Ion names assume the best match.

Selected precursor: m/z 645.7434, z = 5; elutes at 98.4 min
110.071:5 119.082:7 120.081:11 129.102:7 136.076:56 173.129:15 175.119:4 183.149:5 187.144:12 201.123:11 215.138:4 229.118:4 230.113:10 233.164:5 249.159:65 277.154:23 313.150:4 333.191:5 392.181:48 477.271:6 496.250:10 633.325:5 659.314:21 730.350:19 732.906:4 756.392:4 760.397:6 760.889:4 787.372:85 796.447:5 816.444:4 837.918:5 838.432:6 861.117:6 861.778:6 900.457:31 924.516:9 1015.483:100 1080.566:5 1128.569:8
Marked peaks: no ion series assigned
Possible peptides: none found
Neutral mass: 3223.681 Da

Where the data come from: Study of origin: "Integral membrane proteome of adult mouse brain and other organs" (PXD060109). Sample source (organism): Mus musculus. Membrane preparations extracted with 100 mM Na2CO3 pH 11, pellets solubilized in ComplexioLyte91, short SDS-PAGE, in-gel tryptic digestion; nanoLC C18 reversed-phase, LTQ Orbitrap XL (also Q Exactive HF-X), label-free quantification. Sample conditions: genotype: wild type; material: lung; extract: integral membrane fraction (carbonate-extracted); time: adult. Proteins were cut into peptides with trypsin.